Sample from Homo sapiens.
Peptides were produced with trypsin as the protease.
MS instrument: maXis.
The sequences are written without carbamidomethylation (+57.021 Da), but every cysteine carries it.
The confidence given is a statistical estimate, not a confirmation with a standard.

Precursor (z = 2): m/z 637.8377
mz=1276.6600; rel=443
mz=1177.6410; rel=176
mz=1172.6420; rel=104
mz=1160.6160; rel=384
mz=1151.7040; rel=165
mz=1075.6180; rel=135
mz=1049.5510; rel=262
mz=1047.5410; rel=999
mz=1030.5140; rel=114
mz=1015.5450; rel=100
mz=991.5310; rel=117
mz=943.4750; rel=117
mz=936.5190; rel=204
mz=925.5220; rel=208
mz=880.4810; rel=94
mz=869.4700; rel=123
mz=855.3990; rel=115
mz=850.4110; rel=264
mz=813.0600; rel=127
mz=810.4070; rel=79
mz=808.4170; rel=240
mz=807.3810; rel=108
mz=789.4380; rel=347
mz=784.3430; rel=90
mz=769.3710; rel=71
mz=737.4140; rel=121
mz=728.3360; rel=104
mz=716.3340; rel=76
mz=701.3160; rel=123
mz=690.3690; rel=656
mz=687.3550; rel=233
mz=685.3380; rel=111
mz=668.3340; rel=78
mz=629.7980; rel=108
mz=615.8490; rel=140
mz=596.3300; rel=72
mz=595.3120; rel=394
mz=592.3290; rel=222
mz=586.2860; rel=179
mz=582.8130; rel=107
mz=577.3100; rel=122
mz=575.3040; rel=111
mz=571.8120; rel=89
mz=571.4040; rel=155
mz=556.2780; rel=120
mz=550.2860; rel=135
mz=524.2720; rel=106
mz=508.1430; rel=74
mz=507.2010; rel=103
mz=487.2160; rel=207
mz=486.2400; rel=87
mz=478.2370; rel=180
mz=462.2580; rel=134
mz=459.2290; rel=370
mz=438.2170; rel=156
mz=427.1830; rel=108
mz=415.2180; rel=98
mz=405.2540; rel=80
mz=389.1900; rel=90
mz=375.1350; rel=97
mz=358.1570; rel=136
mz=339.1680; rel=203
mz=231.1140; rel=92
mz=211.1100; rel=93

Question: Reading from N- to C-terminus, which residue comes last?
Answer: Lysine [K].

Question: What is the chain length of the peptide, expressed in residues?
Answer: Number of residues: 11.

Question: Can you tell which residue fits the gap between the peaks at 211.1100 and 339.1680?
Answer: The residue matching the gap of 128.0580 is glutamine (Q), residue mass 128.0586.

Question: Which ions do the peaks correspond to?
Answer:
462.2580 → y4
690.3690 → y6 +EV
789.4380 → y7 +V
936.5190 → y8 +F
1177.6410 → y10 +LQ
211.1100 → b2 +D[-18.0106]L
339.1680 → b3 +Q
486.2400 → b4 +F
1047.5410 → y9-NH3
524.2720 → y9-NH3^2
1160.6160 → y10-NH3
415.2180 → internal-VTDV

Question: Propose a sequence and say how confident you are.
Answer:
* D[-18.0106]LQFVEVTDVK (90%)

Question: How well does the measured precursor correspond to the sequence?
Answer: That is an error of +4.3 ppm, since the calculated m/z is 637.8350.

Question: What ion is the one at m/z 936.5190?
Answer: The identity of the m/z 936.5190 peak is y8: the last 8 residues (FVEVTDVK), charge 1+.